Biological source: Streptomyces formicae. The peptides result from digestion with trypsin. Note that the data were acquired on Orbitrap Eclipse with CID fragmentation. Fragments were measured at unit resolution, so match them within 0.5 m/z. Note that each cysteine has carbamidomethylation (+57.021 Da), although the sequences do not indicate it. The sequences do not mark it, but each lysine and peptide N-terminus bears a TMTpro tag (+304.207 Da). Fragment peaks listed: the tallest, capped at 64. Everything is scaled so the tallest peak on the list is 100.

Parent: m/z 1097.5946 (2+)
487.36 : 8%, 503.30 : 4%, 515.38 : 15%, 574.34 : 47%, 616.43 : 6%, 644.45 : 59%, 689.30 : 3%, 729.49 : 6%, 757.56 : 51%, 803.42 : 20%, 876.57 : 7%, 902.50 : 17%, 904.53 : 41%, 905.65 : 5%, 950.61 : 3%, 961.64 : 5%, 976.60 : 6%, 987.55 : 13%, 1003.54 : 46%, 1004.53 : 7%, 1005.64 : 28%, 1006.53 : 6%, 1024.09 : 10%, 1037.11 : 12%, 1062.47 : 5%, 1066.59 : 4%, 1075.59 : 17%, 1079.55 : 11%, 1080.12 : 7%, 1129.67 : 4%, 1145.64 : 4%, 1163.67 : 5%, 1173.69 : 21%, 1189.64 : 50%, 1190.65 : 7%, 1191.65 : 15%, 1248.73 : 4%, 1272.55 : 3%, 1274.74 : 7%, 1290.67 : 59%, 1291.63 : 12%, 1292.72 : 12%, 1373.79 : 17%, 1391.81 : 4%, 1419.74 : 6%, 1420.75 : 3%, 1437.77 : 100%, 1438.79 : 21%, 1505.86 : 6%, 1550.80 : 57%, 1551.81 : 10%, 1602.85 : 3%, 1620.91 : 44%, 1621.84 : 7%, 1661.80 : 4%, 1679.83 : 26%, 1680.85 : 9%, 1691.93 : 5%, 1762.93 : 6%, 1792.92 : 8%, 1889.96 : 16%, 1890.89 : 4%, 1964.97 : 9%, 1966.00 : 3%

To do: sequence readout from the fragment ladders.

The neutral mass is 2193.175 Da for the 2+ precursor at m/z 1097.5946.

y series, read from the C-terminus, beginning at water plus a proton (19.018):
y ion 503.30: +484.28 = residues left unassigned
y ion 574.34: +71.04 = A
y ion 689.30: +114.96 = D
y ion 803.42: +114.12 = N
y ion 902.50: +99.08 = V
y ion 1003.54: +101.04 = T
y ion 1189.64: +186.10 = W
y ion 1290.67: +101.03 = T
y ion 1437.77: +147.10 = F
y ion 1550.80: +113.03 = L/I
y ion 1679.83: +129.03 = E
y ion 1792.92: +113.09 = L/I
Difference between MH+ and the last y ion: 401.26 = P with the terminal +304.21

Beginning at a proton (1.007), read the b ions from the N-terminus:
b2 515.38: +514.37 = possibly L/I + P, after taking off the terminal +304.21 (order not shown)
b3 644.45: +129.07 = E
b4 757.56: +113.11 = L/I
b5 904.53: +146.97 = F
b6 1005.64: +101.11 = T
b7 1191.65: +186.01 = W
b9 1391.81: +200.16 = possibly A + E, or L/I + S, or T + V (order not shown)
b10 1505.86: +114.05 = N
b11 1620.91: +115.05 = D
b12 1691.93: +71.02 = A
b13 1762.93: +71.00 = A
Step from the last b ion to MH+ less water: 413.24 = residues left unassigned

These steps get as far as PLELFTWTVNDAA<gap 413.24>, leaving the gaps open. Each L may be isoleucine.

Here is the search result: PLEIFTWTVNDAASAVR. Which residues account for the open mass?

413.24: SAVR, 413.239 by calculation
The peptide's calculated mass is 2193.175 Da.

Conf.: 0.99
Peak assignments: 1437.77 y13 | 644.45 b3 | 1290.67 y12 | 1550.80 y14 | 757.56 b4 | 1189.64 y11 | 574.34 y6 | 1003.54 y10 | 1620.91 b11 | 904.53 b5 | 1005.64 b6 | 1679.83 y15 | 1173.69 b7-H2O | 1438.79 y13+i | 803.42 y8 | 1373.79 b9-H2O | 902.50 y9 | 1191.65 b7 | 515.38 b2 | 987.55 b6-H2O | 1291.63 y12+i | 1551.81 y14+i | 1680.85 y15+i | 487.36 a2 | 1792.92 y16 | 1004.53 y10+i | 1274.74 b8-H2O | 1621.84 b11+i | 876.57 a5 | 1190.65 y11+i | 1505.86 b10 | 1006.53 b6+i | 616.43 a3 | 1419.74 y13-H2O | 729.49 a4 | 1762.93 b13 | 905.65 b5+i | 1691.93 b12 | 1163.67 a7 | 1661.80 y15-H2O | 1391.81 b9 | 503.30 y5 | 1272.55 y12-H2O | 689.30 y7 | 1602.85 b11-H2O